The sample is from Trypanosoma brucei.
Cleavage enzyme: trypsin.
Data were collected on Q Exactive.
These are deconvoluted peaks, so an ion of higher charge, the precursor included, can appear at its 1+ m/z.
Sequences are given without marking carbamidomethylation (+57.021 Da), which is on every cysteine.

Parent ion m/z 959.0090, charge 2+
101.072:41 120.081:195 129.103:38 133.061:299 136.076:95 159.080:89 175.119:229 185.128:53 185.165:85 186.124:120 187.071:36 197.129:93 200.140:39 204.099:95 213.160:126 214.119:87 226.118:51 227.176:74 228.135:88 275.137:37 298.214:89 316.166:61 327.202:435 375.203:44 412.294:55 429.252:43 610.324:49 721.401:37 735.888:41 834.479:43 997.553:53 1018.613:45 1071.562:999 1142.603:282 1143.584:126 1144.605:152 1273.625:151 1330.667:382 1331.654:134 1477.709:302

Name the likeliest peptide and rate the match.
LVNLFGMAPQNALEMLR
P(correct): 99%
Other possibilities: -

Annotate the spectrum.
101.072 -> Imm-Q, 120.081 -> Imm-F, 175.119 -> y_1, 185.128 -> internal AL, 185.165 -> a_2, 186.124 -> internal VN-28, 200.140 -> internal NL-28, 213.160 -> b_2, 214.119 -> internal VN, 226.118 -> internal PQ, 228.135 -> internal NL, 327.202 -> b_3, 375.203 -> internal NLF, 1071.562 -> b_10, 1142.603 -> y_10, 1273.625 -> y_11, 1330.667 -> y_12, 1477.709 -> y_13

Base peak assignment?
The m/z 1071.562 peak is b_10, meaning the first 10 residues (LVNLFGMAPQ), charge 1+.

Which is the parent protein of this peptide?
MEX67-like NTF2-like domain-containing protein (Tb11.22.0004, Q386S2), residues 477 to 493.

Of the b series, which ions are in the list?
b2, b3 and b10.

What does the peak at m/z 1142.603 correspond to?
m/z 1142.603 is y_10: the last 10 residues (APQNALEMLR), charge 1+.